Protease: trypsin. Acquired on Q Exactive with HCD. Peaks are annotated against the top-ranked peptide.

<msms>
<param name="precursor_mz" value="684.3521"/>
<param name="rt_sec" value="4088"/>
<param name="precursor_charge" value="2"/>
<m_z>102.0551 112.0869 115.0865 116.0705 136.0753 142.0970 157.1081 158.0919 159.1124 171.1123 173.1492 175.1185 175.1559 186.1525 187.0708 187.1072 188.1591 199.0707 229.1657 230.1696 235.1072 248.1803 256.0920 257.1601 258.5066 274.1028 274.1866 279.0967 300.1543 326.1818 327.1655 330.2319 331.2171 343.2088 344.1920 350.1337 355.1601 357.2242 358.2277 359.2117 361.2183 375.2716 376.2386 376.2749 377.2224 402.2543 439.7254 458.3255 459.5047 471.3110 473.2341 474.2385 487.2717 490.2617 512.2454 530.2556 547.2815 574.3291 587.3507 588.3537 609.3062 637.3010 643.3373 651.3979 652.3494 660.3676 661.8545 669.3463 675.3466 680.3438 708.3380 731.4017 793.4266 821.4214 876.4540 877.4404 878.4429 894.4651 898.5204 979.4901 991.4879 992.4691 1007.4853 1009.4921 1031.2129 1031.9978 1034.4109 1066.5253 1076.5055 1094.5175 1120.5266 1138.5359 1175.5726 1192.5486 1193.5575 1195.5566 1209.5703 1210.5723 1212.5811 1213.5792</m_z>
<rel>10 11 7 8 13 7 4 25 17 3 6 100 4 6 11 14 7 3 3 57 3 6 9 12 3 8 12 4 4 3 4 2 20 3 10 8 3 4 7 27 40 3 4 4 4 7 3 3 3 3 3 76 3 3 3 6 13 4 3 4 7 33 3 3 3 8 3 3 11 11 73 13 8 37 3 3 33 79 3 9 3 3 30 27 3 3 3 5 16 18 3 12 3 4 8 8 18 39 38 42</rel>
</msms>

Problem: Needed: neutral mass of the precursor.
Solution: The expression (m/z − 1.00728) × 2 evaluates to 1366.690 Da.

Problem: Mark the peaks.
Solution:
| m/z | ion |
|---|---|
| 175.1185 | y1 |
| 274.1866 | y2 |
| 361.2183 | y3 |
| 490.2617 | y4 |
| 547.2815 | y5 |
| 660.3676 | y6 |
| 731.4017 | y7 |
| 894.4651 | y8 |
| 1009.4921 | y9 |
| 359.2117 | b1 |
| 474.2385 | b2 |
| 637.3010 | b3 |
| 708.3380 | b4 |
| 821.4214 | b5 |
| 878.4429 | b6 |
| 1007.4853 | b7 |
| 1094.5175 | b8 |
| 157.1081 | y1-H2O |
| 158.0919 | y1-NH3 |
| 257.1601 | y2-NH3 |
| 343.2088 | y3-H2O |
| 344.1920 | y3-NH3 |
| 473.2341 | y4-NH3 |
| 530.2556 | y5-NH3 |
| 643.3373 | y6-NH3 |
| 876.4540 | y8-H2O |
| 877.4404 | y8-NH3 |
| 991.4879 | y9-H2O |
| 992.4691 | y9-NH3 |
| 1076.5055 | b8-H2O |
| 1175.5726 | b9-H2O |
| 331.2171 | a1 |
| 609.3062 | a3 |
| 680.3438 | a4 |
| 793.4266 | a5 |
| 979.4901 | a7 |
| 1066.5253 | a8 |
| 675.3466 | precursor-H2O++ |
| 159.1124 | int. SV-CO |
| 171.1123 | int. LG |
| 187.0708 | int. GE |
| 187.1072 | int. SV |
| 235.1072 | int. YA |
| 256.0920 | int. GES-H2O |
| 274.1028 | int. GES |
| 279.0967 | int. DY |
| 300.1543 | int. LGE |
| 350.1337 | int. DYA |
| 102.0551 | imm E |
| 112.0869 | imm R-NH3 |
| 136.0753 | imm Y |
| 230.1696 | whole tag |

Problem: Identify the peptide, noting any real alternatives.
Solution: (tmt)-EDYALGESVR (0.99)

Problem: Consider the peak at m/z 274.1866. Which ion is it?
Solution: Identity of m/z 274.1866: y2 - the last 2 residues (VR), charge 1+.

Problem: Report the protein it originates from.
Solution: E3 ubiquitin-protein ligase RNF126 (Rnf126, Q91YL2), residues 236 to 245.

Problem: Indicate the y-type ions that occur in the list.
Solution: y1, y2, y3, y4, y5, y6, y7, y8 and y9.